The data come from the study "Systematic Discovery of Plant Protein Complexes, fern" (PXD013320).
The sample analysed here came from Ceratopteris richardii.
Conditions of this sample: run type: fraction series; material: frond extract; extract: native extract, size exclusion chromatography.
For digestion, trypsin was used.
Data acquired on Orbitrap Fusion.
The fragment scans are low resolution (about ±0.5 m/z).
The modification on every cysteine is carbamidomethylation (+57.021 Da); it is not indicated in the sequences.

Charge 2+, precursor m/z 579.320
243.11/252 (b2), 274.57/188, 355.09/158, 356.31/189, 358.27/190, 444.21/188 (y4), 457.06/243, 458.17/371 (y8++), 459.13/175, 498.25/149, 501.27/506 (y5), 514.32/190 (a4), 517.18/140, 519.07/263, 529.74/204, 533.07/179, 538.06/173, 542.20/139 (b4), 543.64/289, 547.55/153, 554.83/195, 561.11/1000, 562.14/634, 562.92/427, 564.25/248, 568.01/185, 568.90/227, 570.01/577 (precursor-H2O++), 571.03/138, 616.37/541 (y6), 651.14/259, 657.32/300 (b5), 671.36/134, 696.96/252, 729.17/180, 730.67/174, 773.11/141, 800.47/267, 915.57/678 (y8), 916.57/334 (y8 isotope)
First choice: LEWLDGGLVR
Probability correct: 0.99
Other possibilities: none
PTMs: none | Chemical formula: C53H84N14O15 | Share of listed intensity explained: 36% | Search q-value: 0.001 | Measured neutral mass: 1156.625 Da | Order not fixed by the main ion series: L1-E2, W3-L4, G7-R10